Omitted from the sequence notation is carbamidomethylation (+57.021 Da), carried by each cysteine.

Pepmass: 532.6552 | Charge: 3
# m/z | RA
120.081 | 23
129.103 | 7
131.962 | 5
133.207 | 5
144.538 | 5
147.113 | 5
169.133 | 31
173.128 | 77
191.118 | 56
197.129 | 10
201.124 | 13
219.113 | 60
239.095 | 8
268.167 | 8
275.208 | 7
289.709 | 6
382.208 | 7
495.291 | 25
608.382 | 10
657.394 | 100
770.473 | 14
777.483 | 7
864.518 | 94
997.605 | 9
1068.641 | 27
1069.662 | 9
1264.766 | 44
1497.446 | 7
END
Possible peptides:
#1 AFLPVANIIPAVDKK (confidence 0.99)
Monoisotopic mass: 1594.9447 Da
Precursor mass error: -0.6 ppm
Cleavages seen: 8 of 14
From protein: Tetratricopeptide repeat protein 14 homolog isoform X1 (LOC113501475, A0A7E5WE39)
Measured neutral mass: 1594.944 Da
Fragment annotation: 657.394 [y6+]; 219.113 [b2+]; 191.118 [a2+]; 1264.766 [y12+]; 169.133 [int. PV-CO]; 1068.641 [y10+]; 495.291 [int. PVANI]; 120.081 [F immonium]; 770.473 [y7+]; 197.129 [int. PV]; 997.605 [y9+]; 268.167 [int. PVA]; 275.208 [y2+]; 382.208 [int. PVAN]; 129.103 [y1-H2O+]; 147.113 [y1+]

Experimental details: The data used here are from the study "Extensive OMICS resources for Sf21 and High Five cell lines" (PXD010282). Organisms in this study: Spodoptera frugiperda and Trichoplusia ni. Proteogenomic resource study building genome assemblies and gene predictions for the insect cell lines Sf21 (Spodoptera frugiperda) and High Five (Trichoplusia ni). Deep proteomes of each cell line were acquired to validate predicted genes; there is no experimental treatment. Conditions of this sample: strain: High Five; material: cells; extract: tryptic peptides, high pH reversed-phase prefractionated; method: MaxQuant Andromeda peak list, HCD FTMS. Protease used: trypsin. Multiply charged fragments may be listed at their singly charged m/z, since the data were charge-deconvoluted.